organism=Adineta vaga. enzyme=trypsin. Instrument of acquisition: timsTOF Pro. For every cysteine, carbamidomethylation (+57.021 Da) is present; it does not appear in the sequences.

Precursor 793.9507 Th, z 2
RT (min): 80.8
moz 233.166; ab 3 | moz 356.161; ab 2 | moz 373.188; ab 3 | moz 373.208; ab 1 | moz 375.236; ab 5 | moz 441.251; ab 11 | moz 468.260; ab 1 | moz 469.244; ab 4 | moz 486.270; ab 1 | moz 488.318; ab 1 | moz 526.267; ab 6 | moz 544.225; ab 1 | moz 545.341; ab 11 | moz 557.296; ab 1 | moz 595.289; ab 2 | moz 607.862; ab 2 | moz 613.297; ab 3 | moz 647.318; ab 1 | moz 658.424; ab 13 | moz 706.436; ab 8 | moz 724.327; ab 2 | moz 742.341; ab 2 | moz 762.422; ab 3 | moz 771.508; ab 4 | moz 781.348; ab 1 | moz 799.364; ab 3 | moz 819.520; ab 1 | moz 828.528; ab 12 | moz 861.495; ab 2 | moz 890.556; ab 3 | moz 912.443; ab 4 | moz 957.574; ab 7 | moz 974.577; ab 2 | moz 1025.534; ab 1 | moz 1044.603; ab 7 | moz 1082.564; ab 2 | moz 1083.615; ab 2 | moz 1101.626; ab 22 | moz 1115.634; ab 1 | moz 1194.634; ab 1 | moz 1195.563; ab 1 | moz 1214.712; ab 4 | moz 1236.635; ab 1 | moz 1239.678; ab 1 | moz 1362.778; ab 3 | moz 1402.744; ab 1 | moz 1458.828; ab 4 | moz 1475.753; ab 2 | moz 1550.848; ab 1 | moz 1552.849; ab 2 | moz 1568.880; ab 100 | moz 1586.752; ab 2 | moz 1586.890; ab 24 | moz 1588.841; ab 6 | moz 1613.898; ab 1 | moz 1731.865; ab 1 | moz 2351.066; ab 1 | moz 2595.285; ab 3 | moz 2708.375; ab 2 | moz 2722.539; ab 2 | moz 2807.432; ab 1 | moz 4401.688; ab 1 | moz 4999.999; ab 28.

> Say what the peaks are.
{"y3 +VTR": 375.24, "y4 +I": 488.32, "y5 +G": 545.34, "y6 +L": 658.42, "y7 +I": 771.51, "y8 +G": 828.53, "y9 +E": 957.57, "y10 +S": 1044.60, "y11 +G": 1101.63, "y12 +I": 1214.71, "y12 2+": 607.86, "y14 +PF": 1458.83, "b3 +QPF": 373.19, "b4 +I": 486.27, "y11-H2O": 1083.62, "b3-NH3": 356.16, "b4-H2O": 468.26, "b4-NH3": 469.24, "b5-NH3": 526.27, "b6-NH3": 613.30, "b7-NH3": 742.34, "b8-NH3": 799.36, "b9-NH3": 912.44, "b10-NH3": 1025.53, "b11-NH3": 1082.56, "p": 1586.89}

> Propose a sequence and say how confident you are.
QPFIGSEGILGIVTR
ID confidence: very likely

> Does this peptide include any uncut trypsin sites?
It has none.

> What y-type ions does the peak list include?
y3, y4, y5, y6, y7, y8, y9, y10, y11, y12 and y14.